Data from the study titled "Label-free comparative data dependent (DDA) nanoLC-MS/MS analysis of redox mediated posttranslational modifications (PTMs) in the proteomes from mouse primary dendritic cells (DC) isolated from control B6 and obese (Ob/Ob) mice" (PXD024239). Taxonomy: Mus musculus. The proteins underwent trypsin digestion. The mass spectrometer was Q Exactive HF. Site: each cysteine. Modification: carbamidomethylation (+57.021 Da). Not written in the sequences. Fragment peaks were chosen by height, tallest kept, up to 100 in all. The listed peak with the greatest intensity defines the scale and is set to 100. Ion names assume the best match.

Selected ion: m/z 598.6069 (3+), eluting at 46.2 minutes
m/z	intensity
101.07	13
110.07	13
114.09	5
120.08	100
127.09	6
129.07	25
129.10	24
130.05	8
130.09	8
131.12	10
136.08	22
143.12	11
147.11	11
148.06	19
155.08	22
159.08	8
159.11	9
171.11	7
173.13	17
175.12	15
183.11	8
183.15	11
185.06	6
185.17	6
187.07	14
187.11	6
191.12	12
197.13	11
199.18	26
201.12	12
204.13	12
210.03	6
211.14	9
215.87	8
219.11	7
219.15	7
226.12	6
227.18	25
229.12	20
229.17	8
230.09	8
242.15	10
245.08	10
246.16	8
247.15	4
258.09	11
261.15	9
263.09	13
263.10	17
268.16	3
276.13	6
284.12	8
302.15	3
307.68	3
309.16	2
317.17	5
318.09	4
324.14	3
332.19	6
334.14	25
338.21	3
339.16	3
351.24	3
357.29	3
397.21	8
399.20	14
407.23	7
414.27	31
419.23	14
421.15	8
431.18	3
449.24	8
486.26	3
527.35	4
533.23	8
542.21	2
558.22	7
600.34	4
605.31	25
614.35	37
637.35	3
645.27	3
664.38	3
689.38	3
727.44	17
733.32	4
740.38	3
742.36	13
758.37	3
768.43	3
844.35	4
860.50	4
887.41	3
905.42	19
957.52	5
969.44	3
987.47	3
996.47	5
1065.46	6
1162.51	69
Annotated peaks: 147.11 (y1 +K), 204.13 (y2 +G), 261.15 (y3 +G), 332.19 (y4 +A), 419.23 (y5 +S), 605.31 (y6 +W), 742.36 (y7 +H), 905.42 (y8 +Y), 1065.46 (y9 +C), 1162.51 (y10 +P), 129.07 (b2 +AG), 533.23 (b6), 129.10 (y1-H2O), 130.09 (y1-NH3), 187.11 (y2-NH3), 887.41 (y8-H2O), 101.07 (a2), 268.16 (int AVP), 276.13 (int GAF), 334.14 (int AFD), 421.15 (int PCY), 558.22 (int PCYH), 110.07 (imm H), 120.08 (imm F), 136.08 (imm Y)
Hits:
1. AGAFDAVPCYHWSAGGK (prob. 0.99)
Mods: only the fixed ones
Elemental formula: C81H112N22O23S
Monoisotopic mass: 1792.7991 Da
Precursor error: -0.1 ppm
Intensity explained: 41%
Backbone bonds with an ion: 12 of 16
Source protein: Monofunctional C1-tetrahydrofolate synthase, mitochondrial (Mthfd1l, Q3V3R1)
Residues: 819-835
Residues the ladder does not order: A1-G2, A3-A6